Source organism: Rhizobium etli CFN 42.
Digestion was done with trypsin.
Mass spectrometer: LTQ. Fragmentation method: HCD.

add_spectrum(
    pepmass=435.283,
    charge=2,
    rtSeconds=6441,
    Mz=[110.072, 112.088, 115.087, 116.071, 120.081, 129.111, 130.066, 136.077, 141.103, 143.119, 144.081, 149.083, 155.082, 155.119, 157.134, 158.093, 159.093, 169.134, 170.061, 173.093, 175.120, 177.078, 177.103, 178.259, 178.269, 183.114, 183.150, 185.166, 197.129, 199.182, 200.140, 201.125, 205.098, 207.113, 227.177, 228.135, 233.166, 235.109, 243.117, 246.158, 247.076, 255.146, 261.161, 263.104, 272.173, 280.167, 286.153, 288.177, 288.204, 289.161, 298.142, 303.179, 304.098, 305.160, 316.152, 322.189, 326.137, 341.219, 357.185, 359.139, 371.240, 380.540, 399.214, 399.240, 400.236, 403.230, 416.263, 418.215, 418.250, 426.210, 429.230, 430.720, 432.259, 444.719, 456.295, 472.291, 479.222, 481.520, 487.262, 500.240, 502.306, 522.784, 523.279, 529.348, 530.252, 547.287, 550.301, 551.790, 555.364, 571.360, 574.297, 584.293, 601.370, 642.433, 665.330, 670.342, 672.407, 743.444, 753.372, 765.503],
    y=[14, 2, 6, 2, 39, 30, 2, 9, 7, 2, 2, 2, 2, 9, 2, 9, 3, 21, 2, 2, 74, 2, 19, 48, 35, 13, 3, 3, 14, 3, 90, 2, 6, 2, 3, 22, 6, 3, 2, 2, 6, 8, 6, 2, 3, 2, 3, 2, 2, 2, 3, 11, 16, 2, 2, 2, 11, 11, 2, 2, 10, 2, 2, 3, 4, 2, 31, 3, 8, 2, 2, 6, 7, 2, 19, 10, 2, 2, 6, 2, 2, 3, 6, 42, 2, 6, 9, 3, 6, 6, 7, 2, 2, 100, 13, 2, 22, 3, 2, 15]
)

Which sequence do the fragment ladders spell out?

Precursor: m/z 435.283; charge: 2+; neutral mass: 868.551 Da.

y-ion series, C-terminus onward, starting at 19.018 (water plus a proton):
y1 175.120: +156.102 = R
y2 246.158: +71.038 = A
y3 303.179: +57.021 = G
y4 416.263: +113.084 = L/I
y5 529.348: +113.085 = L/I
y6 642.433: +113.085 = L/I
Final y -> MH+: 227.13 = a gap that could be A + R, or L/I + N, or Q + V

b series from the N-terminal end, starting value H+ (1.007):
b2 228.135: +227.128 = a gap that could be A + R, or L/I + N, or Q + V
b3 341.219: +113.084 = L/I

The steps fix <gap 227.128>LLLGAR, where a mass stands for residues that they leave open. Mass does not tell L from I, so L stands for either.

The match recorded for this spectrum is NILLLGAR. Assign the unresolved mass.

- NI: calculated 227.127, observed 227.128
The whole peptide comes to 868.549 Da, against 868.551 measured.

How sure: 0.99
Ions assigned: imm R-NH3 112.088; y(1)-NH3 158.093; y(1) 175.120; internal IL-CO 199.182; a(2) 200.140; internal IL 227.177; b(2) 228.135; y(2) 246.158; y(3)-NH3 286.153; y(3) 303.179; b(3) 341.219; y(4)-NH3 399.240; y(4) 416.263; y(5) 529.348; y(6) 642.433